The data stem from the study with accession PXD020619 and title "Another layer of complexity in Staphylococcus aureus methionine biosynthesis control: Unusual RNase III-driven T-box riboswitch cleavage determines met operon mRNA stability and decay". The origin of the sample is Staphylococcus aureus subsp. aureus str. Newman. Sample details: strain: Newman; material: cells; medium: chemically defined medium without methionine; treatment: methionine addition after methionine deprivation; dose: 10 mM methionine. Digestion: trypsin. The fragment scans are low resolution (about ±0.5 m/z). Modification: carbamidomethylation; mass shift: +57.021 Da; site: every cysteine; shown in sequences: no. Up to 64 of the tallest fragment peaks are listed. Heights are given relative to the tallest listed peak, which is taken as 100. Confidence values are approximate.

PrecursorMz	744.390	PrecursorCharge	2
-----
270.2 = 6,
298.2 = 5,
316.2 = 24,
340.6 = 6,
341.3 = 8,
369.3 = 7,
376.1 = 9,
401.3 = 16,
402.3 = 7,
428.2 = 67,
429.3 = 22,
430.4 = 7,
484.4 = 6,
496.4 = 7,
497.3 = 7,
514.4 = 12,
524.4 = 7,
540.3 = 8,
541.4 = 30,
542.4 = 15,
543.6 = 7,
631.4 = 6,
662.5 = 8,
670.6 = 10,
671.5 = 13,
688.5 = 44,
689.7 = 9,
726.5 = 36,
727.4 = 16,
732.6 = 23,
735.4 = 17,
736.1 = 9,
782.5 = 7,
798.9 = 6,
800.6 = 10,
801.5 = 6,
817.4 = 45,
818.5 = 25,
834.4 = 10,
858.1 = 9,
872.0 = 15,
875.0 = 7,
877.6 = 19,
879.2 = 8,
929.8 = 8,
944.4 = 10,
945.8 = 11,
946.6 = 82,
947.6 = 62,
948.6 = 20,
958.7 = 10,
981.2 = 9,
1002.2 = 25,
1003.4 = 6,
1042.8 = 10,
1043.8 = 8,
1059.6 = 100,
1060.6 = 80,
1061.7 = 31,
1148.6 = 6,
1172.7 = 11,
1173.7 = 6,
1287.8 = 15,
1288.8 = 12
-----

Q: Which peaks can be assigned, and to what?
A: {"y2": 270.2, "b3-H2O": 298.2, "b3": 316.2, "y3": 341.3, "a4": 401.3, "y4": 428.2, "b4": 429.3, "b4 isotope": 430.4, "a5": 514.4, "y5": 541.4, "b5": 542.4, "b5 isotope": 543.6, "b6": 671.5, "y6": 688.5, "y6 isotope": 689.7, "p-H2O^2": 735.4, "b7-H2O": 782.5, "b7": 800.6, "b7 isotope": 801.5, "y7": 817.4, "y7 isotope": 818.5, "y8": 946.6, "y9": 1059.6, "y10": 1172.7, "y10 isotope": 1173.7, "y11": 1287.8, "y11 isotope": 1288.8}

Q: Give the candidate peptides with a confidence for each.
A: LSDILEEFLSADK[Label:13C(6)15N(2)]
ID confidence: 99%
Other possibilities: n/a

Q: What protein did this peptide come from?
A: FMN-dependent NADH:quinone oxidoreductase (azoR, Q932K5), residues 80 to 92.

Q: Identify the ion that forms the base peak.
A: Ion: y9. m/z: 1059.6. Corresponds to the last 9 residues (LEEFLSADK), charge 1+.

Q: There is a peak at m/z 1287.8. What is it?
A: The peak at m/z 1287.8 is the ion y11, which here means the last 11 residues (DILEEFLSADK), charge 1+.

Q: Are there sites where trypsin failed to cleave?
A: No, none.